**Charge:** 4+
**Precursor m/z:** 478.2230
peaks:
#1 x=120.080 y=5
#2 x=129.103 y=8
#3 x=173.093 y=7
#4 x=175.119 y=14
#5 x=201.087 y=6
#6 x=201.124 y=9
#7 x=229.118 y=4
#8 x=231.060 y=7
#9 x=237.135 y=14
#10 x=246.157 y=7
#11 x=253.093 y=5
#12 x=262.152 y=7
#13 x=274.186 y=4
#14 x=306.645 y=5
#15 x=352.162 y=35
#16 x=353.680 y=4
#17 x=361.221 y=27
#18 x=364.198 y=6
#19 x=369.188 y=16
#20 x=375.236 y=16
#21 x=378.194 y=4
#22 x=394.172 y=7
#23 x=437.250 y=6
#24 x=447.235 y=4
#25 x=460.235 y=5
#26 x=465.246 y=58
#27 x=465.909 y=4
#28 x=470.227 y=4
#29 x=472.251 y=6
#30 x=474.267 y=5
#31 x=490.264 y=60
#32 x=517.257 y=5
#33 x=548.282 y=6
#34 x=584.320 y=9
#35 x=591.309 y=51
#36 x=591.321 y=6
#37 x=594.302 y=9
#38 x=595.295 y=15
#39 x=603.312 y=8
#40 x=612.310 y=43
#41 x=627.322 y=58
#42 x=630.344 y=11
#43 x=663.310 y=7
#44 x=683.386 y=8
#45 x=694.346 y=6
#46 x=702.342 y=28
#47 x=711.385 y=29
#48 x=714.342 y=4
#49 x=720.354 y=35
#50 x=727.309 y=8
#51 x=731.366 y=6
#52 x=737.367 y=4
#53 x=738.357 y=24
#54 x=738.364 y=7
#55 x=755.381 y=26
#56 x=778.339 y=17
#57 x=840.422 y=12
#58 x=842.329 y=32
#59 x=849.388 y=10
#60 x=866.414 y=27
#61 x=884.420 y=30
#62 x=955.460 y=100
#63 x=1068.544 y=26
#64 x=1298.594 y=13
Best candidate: VHDIM[+15.9949]DDIAEQHDISR - almost certain, 99%
Calculated mass: 1908.8636 Da
Precursor mass error: -0.4 ppm
Bond coverage: 14 of 15
Peak annotations: 173.09 -> internal AE-28; 175.12 -> y1; 201.09 -> internal AE; 201.12 -> internal IS; 229.12 -> internal DI; 231.06 -> internal DD; 237.14 -> b2; 253.09 -> internal HD; 262.15 -> y2; 306.65 -> b5(2+); 352.16 -> b3; 369.19 -> y6-18(2+); 375.24 -> y3; 378.19 -> y6(2+); 437.25 -> a4; 447.24 -> b4-18; 465.25 -> b4; 472.25 -> y4-18; 490.26 -> y4; 548.28 -> b5-64; 627.32 -> y5; 663.31 -> b6-64; 727.31 -> b6; 737.37 -> y6-18; 738.36 -> y6-17; 755.38 -> y6; 778.34 -> b7-64; 842.33 -> b7; 866.41 -> y7-18; 884.42 -> y7; 955.46 -> y8; 1068.54 -> y9; 1298.59 -> y11

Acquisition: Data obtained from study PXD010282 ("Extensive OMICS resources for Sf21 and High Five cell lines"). The study's record names Spodoptera frugiperda and Trichoplusia ni. Proteolysis: trypsin. Charge deconvolution was applied to those fragments whose charge was readable.